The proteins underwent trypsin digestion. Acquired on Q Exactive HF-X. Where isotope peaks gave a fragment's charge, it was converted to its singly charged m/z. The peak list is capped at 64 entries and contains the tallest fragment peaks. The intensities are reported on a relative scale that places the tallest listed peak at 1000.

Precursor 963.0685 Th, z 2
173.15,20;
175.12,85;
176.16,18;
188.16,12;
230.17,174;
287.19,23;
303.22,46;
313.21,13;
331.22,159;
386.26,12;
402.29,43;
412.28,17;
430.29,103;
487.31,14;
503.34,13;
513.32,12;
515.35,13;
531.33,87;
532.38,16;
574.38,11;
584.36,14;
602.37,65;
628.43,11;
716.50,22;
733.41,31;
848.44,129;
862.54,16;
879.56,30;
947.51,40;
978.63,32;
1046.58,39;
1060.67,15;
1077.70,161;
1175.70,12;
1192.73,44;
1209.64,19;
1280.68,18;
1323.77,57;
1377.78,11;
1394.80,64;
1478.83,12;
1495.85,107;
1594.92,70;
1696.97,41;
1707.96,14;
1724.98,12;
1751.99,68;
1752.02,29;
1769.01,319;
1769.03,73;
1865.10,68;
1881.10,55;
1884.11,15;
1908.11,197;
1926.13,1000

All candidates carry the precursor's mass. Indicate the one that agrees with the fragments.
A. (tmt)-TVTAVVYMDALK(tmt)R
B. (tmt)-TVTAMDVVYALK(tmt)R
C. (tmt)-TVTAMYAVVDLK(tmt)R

Chosen: B ((tmt)-TVTAMDVVYALK(tmt)R).

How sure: 99%
Peak identities: 175.12 (y1) | 230.17 (cleaved tag) | 303.22 (a1) | 331.22 (b1) | 402.29 (a2) | 412.28 (b2-H2O) | 430.29 (b2) | 503.34 (a3) | 513.32 (b3-H2O) | 515.35 (y2-NH3) | 531.33 (b3) | 532.38 (y2) | 574.38 (a4) | 584.36 (b4-H2O) | 602.37 (b4) | 628.43 (y3-NH3) | 716.50 (y4) | 733.41 (b5) | 848.44 (b6) | 862.54 (y5-NH3) | 879.56 (y5) | 947.51 (b7) | 978.63 (y6) | 1046.58 (b8) | 1060.67 (y7-NH3) | 1077.70 (y7) | 1175.70 (y8-NH3) | 1192.73 (y8) | 1209.64 (b9) | 1280.68 (b10) | 1323.77 (y9) | 1377.78 (y10-NH3) | 1394.80 (y10) | 1478.83 (y11-NH3) | 1495.85 (y11) | 1594.92 (y12)